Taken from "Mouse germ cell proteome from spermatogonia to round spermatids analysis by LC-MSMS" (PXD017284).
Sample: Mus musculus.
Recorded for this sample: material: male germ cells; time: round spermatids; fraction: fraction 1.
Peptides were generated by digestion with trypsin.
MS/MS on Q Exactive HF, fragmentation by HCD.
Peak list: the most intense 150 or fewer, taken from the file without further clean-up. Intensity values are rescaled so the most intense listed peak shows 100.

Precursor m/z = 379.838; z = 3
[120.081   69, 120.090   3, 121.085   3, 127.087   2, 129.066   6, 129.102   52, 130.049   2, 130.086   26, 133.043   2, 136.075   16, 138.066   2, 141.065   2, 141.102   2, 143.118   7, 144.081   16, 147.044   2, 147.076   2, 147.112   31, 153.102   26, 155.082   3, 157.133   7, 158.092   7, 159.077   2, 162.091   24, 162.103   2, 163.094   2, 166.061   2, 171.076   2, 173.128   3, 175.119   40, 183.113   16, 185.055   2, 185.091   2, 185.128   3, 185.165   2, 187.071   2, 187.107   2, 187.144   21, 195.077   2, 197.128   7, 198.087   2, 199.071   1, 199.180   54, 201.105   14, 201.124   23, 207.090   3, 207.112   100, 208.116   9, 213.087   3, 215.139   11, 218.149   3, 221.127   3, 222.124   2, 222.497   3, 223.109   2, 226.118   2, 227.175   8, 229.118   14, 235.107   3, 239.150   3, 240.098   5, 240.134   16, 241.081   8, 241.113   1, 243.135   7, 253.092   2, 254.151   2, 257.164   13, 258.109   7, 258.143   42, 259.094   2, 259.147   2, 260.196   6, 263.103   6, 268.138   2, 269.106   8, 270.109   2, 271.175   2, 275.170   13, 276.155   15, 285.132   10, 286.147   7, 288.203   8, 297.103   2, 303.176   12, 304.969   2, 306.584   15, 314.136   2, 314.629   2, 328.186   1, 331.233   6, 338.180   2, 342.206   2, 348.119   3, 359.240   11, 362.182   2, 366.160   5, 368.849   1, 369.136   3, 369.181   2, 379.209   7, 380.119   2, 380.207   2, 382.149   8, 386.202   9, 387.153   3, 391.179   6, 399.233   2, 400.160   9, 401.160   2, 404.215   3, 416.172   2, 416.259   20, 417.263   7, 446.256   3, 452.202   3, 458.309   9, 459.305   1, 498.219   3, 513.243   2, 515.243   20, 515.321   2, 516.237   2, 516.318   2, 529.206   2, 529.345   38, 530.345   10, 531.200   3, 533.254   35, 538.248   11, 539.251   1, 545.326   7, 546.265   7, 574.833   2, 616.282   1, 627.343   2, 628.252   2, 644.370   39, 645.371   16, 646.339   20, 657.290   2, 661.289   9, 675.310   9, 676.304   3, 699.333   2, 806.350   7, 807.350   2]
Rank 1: SFPMHFDEK
Est. probability: 0.99
Not ruled out: none
PTMs: none; Monoisotopic mass: 1136.4961 Da; Intensity explained: 32%; Backbone bonds with an ion: 7 of 8; From protein: ERO1-like protein beta (Ero1b, Q8R2E9); Location: 352-360; Protein's organism: Mus musculus; Observed mass: 1136.492 Da; Order not shown by the fragments: S1-F2
Interpreted peaks: 147.112: y1; 276.155: y2; 391.179: y3; 538.248: y4; 675.310: y5; 806.350: y6; 452.202: y7++; 235.107: b2; 129.102: y1-H2O; 130.086: y1-NH3; 258.143: y2-H2O; 657.290: y5-H2O; 207.112: a2; 366.160: internal PMH; 400.160: internal HFD; 416.172: internal MHF; 529.206: internal HFDE; 531.200: internal MHFD; 628.252: internal PMHFD; 120.081: imm. F; 121.085: imm. F M+1; 208.116: a2 M+1; 259.147: y2-H2O M+1; 401.160: internal HFD M+1; 539.251: y4 M+1; 807.350: y6 M+1